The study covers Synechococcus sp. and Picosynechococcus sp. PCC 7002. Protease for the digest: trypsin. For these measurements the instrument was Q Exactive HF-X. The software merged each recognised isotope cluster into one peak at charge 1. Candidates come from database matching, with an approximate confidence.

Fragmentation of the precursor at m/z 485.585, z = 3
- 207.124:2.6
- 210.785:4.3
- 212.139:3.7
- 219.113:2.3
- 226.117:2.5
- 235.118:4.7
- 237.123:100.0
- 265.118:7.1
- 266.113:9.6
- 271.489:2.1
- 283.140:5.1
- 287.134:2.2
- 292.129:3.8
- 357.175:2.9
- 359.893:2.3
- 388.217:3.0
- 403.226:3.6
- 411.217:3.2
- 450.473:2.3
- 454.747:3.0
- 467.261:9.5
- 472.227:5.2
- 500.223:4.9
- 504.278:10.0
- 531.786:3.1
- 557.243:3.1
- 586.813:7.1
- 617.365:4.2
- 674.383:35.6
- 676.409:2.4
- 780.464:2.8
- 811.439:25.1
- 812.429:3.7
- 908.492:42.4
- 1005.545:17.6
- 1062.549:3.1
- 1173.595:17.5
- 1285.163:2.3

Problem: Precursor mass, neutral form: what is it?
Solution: 1453.733 Da = 3 × (m/z − 1.00728).

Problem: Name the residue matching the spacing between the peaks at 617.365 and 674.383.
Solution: Measured gap 57.018 versus residue mass 57.021: a match to glycine (G).

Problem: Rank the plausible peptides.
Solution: TYQGPPHGITVER
Conf.: 99%

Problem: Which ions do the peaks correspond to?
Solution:
mz,ion
207.124,internal-PH-CO
235.118,internal-PH
237.123,a_2
265.118,b_2
283.140,internal-QGP
287.134,y_2-NH3
292.129,internal-YQ
403.226,y_3
454.747,y_8++
504.278,y_4
531.786,y_10++
586.813,y_11-H2O++
617.365,y_5
674.383,y_6
811.439,y_7
908.492,y_8
1005.545,y_9
1062.549,y_10
1173.595,y_11-NH3

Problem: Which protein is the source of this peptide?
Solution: Ribulose bisphosphate carboxylase large chain (cbbL, Q44176, Picosynechococcus sp.), residues 142 to 154.

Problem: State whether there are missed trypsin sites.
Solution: Missed cleavages: none.

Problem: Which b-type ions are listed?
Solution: b2.

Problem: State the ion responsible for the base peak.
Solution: For m/z 237.123, the assignment is a_2: the first 2 residues (TY), charge 1+, minus CO.